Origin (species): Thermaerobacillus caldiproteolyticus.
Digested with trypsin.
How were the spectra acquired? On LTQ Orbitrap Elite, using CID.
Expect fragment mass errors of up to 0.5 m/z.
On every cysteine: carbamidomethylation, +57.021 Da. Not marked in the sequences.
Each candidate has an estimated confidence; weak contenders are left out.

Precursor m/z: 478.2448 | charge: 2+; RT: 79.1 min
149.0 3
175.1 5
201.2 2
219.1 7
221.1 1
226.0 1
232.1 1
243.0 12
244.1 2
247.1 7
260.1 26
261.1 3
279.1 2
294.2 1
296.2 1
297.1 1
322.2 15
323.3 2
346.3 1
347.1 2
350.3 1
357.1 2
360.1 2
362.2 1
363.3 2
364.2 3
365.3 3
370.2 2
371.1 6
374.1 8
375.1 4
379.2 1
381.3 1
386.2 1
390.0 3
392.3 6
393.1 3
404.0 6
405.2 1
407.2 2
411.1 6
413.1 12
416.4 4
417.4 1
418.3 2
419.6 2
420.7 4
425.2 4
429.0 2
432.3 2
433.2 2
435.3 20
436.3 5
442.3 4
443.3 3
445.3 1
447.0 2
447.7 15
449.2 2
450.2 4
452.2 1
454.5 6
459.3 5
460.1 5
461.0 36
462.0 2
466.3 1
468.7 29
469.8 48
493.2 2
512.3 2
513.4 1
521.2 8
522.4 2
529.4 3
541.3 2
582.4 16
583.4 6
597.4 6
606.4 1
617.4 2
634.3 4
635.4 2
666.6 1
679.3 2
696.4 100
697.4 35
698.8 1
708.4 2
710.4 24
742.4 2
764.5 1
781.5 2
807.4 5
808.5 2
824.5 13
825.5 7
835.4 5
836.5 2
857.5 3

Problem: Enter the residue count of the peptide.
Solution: Peptide length = 7 residues.

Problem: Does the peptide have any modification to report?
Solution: Nope.

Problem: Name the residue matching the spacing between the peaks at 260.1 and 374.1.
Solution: The gap amounts to 114.0; the matching residue is asparagine (N) at residue mass 114.0.

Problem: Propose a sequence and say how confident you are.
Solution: MQNFIFR
Match confidence: near certain

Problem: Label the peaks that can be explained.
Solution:
- 175.1: y1
- 243.0: b2-NH3
- 260.1: b2
- 322.2: y2
- 374.1: b3
- 413.1: y6^2+
- 418.3: y3-NH3
- 435.3: y3
- 436.3: y3 isotope
- 493.2: a4
- 521.2: b4
- 522.4: b4 isotope
- 582.4: y4
- 583.4: y4 isotope
- 634.3: b5
- 635.4: b5 isotope
- 696.4: y5
- 697.4: y5 isotope
- 781.5: b6
- 807.4: y6-NH3
- 808.5: y6-NH3 isotope
- 824.5: y6
- 825.5: y6 isotope

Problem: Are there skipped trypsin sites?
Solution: No, none.